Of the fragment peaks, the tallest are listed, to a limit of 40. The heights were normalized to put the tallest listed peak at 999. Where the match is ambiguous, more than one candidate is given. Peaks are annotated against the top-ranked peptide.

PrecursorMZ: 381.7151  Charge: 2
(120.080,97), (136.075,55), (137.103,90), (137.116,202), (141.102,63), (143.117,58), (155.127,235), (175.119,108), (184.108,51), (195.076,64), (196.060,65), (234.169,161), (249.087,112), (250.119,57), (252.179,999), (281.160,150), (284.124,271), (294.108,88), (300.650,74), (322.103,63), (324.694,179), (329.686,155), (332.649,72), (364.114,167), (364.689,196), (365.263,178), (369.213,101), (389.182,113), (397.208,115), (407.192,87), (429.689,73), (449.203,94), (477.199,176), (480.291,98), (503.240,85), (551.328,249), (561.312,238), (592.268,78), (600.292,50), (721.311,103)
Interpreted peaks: 252.179 = y2 | 284.124 = PAD internal | 551.328 = y5 | 155.127 = y1 | 137.116 = y1-H2O | 324.694 = y6++ | 365.263 = y3 | 234.169 = y2-H2O | 397.208 = PADL internal | 480.291 = y4 | 195.076 = b2-NH3 | 184.108 = a2
Candidate: NPADLPK[+8.0142]
Posterior probability: 99%
Also possible: none close
Modifications: a heavy SILAC label on K7; Elemental formula: C27[13C]6H55N7[15N]2O11; Monoisotopic mass: 761.4163 Da; Bond coverage: 6 of 6; Organism: Homo sapiens; Measured neutral mass: 761.416 Da; Residues whose order the peaks leave open: none

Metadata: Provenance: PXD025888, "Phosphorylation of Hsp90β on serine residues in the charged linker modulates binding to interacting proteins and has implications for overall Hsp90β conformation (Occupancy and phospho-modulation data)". Organism: Homo sapiens. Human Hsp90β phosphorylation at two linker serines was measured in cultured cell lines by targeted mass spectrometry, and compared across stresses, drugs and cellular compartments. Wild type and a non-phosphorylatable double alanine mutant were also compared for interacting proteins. Instrument for these spectra: Orbitrap Fusion.